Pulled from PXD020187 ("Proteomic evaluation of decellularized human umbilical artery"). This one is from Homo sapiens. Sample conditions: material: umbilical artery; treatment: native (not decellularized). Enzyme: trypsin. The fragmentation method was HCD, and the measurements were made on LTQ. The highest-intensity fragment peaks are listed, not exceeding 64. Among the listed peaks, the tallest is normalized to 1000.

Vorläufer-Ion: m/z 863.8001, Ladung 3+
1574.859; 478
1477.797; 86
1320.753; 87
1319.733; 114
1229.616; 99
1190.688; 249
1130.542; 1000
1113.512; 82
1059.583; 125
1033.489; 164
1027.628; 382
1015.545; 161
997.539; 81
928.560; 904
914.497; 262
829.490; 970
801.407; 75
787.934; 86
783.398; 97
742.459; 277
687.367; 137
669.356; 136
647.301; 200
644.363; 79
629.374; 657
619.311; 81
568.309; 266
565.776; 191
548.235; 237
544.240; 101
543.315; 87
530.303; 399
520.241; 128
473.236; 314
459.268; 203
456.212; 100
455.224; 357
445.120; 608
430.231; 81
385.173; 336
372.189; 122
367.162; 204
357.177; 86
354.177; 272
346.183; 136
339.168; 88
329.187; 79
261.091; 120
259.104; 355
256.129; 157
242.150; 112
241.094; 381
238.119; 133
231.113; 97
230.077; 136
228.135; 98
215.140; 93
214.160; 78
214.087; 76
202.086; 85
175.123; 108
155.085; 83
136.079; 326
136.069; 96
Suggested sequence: [Carbamidomethyl]-NSITLTNLTPGTEYVVSIVALNGR
Conf.: 0.75
Alternatives: none
Labelled peaks: IT internal = 215.140, NL internal = 228.135, a2 = 231.113, TPG-H2O internal = 238.119, b2-H2O = 241.094, TPG internal = 256.129, b2 = 259.104, y3 = 346.183, b3-H2O = 354.177, TPGT internal = 357.177, b3 = 372.189, PGTE internal = 385.173, TLTN internal = 430.231, b4-H2O = 455.224, b4-NH3 = 456.212, y4 = 459.268, b4 = 473.236, y5 = 530.303, PGTEY internal = 548.235, b5-H2O = 568.309, y6 = 629.374, PGTEYV internal = 647.301, b6-H2O = 669.356, b6 = 687.367, y7 = 742.459, b7-H2O = 783.398, y15++ = 787.934, b7 = 801.407, y8 = 829.490, b8 = 914.497, y9 = 928.560, b9-H2O = 997.539, b9 = 1015.545, y10 = 1027.628, y11 = 1190.688, y12 = 1319.733, y14 = 1477.797, y15 = 1574.859